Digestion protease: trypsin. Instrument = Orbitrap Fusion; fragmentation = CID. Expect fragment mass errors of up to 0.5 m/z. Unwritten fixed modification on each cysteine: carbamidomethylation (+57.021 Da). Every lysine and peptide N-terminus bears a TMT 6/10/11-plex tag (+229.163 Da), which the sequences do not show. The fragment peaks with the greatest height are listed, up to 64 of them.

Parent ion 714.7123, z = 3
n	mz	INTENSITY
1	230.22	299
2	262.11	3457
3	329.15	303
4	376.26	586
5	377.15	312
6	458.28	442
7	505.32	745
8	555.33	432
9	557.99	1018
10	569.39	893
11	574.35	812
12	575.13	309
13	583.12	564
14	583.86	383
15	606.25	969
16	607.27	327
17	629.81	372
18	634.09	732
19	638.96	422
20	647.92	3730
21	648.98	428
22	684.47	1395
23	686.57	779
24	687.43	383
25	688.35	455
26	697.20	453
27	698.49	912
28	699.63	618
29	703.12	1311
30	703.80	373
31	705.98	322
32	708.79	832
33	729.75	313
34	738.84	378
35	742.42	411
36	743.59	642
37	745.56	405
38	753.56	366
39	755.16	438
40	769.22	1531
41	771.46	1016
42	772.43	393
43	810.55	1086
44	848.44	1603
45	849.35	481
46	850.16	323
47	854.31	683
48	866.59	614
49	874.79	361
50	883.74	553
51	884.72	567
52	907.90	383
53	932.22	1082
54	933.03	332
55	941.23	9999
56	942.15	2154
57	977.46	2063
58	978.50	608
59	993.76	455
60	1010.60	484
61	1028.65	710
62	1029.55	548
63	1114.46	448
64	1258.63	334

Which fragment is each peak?
| m/z | ion |
|---|---|
| 262.11 | y2 +SR |
| 505.32 | y4 +QD |
| 606.25 | y5 +T |
| 848.44 | y7 +EL |
| 977.46 | y8 +E |
| 1114.46 | y9 +H |
| 557.99 | y9^2+ |
| 1258.63 | y11 +GS |
| 629.81 | y11^2+ |
| 686.57 | y12^2+ +I |
| 729.75 | y13^2+ +S |
| 329.15 | b1 +V |
| 555.33 | b3 +LL |
| 684.47 | b4 +E |
| 771.46 | b5 +S |
| 884.72 | b6 +I |
| 1028.65 | b8 +GS |
| 647.92 | b10^2+ +HE |
| 769.22 | b12^2+ +EL |
| 941.23 | b15^2+ +TQD |
| 753.56 | b5-18 |
| 866.59 | b6-18 |
| 1010.60 | b8-18 |
| 574.35 | b9-18^2+ |
| 810.55 | b13-18^2+ |
| 932.22 | b15-18^2+ |
| 708.79 | precursor-18^3+ |
| 607.27 | y5 iso1 |
| 772.43 | b5 iso1 |
| 849.35 | y7 iso1 |
| 978.50 | y8 iso1 |
| 1029.55 | b8 iso1 |

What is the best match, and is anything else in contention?
VLLESIGSHEELTQDSR
Estimated probability: 0.99
Other possibilities: none close

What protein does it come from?
Receptor-type tyrosine-protein phosphatase eta (PTPRJ, Q12913), residues 238 to 254.

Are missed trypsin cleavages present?
None were missed.

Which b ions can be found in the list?
b1, b3, b4, b5, b6, b8, b10, b12 and b15.